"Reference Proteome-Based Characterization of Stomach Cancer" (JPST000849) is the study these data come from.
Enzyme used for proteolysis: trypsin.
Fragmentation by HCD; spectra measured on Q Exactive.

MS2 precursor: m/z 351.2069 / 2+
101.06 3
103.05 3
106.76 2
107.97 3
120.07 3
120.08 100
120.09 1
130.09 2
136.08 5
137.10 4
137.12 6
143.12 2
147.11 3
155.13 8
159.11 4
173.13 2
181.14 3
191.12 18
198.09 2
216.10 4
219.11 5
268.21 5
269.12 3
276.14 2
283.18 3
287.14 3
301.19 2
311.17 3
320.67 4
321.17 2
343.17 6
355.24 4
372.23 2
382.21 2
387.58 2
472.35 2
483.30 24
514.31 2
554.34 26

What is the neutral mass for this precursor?
The neutral mass is 700.399 Da, from (m/z − 1.00728) × 2.

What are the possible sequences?
FAGASIK(+8.01)
Probability: 99%
Also possible: none in contention

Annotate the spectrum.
[(120.08, "immonium F"), (137.12, "y1-H2O"), (155.13, "y1"), (191.12, "a2"), (198.09, "internal GAS-H2O"), (216.10, "internal GAS"), (219.11, "b2"), (268.21, "y2"), (276.14, "b3"), (287.14, "internal AGAS"), (355.24, "y3"), (483.30, "y5"), (554.34, "y6")]

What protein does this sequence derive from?
Insulin-like growth factor 2 mRNA-binding protein 2 (IGF2BP2, Q9Y6M1), residues 456 to 462; it is shared, with other genes numbering 1.

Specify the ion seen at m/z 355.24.
The peak at m/z 355.24 belongs to y3, i.e. the last 3 residues (SIK), charge 1+.

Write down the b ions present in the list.
b2 and b3.

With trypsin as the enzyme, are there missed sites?
None.